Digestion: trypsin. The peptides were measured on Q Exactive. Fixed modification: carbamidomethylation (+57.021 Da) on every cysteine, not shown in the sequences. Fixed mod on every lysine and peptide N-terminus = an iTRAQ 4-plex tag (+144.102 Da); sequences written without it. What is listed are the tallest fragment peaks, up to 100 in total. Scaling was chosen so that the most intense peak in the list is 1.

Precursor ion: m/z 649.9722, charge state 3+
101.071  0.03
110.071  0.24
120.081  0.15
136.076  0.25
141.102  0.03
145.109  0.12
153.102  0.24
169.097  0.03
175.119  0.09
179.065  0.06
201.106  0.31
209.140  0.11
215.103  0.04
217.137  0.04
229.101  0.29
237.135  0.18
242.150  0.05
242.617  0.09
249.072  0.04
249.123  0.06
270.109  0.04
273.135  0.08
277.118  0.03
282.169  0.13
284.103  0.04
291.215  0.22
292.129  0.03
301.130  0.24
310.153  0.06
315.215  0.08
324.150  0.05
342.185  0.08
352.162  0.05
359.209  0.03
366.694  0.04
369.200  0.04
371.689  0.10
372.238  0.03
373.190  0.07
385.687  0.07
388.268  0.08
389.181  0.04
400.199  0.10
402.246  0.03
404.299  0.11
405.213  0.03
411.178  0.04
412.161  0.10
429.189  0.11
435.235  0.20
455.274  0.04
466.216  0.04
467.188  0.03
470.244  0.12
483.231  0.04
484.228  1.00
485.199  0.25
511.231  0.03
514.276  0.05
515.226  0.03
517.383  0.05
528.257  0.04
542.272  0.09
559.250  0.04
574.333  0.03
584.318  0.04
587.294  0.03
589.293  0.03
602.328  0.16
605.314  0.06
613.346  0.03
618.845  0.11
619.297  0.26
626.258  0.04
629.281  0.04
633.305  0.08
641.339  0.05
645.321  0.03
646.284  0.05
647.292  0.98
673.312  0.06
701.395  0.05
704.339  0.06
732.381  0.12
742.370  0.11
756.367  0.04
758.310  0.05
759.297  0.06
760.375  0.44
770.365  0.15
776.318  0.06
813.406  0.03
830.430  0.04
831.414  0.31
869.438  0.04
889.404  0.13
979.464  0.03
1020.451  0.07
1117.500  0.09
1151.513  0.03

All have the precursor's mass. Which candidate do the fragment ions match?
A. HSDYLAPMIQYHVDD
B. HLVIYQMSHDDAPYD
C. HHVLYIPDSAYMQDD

Answer: A

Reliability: firm, 99%
Fragment annotation: 484.228 b3; 647.292 b4; 760.375 b5; 831.414 b6; 201.106 PM-CO internal; 229.101 PM internal; 619.297 a4; 136.076 immonium Y; 485.199 y4; 301.130 YH internal; 110.071 immonium H; 237.135 HV internal; 770.365 PMIQYH internal; 889.404 y7; 282.169 b1; 732.381 a5; 470.244 PMIQ internal; 145.109 tag ion; 209.140 HV-CO internal; 742.370 b5-H2O; 429.189 QYH internal; 400.199 YHV internal; 371.689 b5-H2O^2; 242.617 b3^2; 1117.500 y9; 542.272 IQYH internal; 342.185 PMI internal; 633.305 PMIQY internal; 273.135 YH-CO internal; 373.190 MIQ internal; 1020.451 y8; 776.318 y6; 759.297 y6-NH3; 242.150 IQ internal; 324.150 b4^2; 352.162 HVD internal; 758.310 y6-H2O; 466.216 b3-H2O; 629.281 b4-H2O; 559.250 y9^2; 215.103 VD internal; 249.072 y2; 528.257 QYHV internal; 369.200 b2; 515.226 YHVD internal; 467.188 y4-H2O; 141.102 AP-CO internal; 405.213 IQY internal; 169.097 AP internal; 292.129 QY internal; 101.071 immonium Q; 813.406 b6-H2O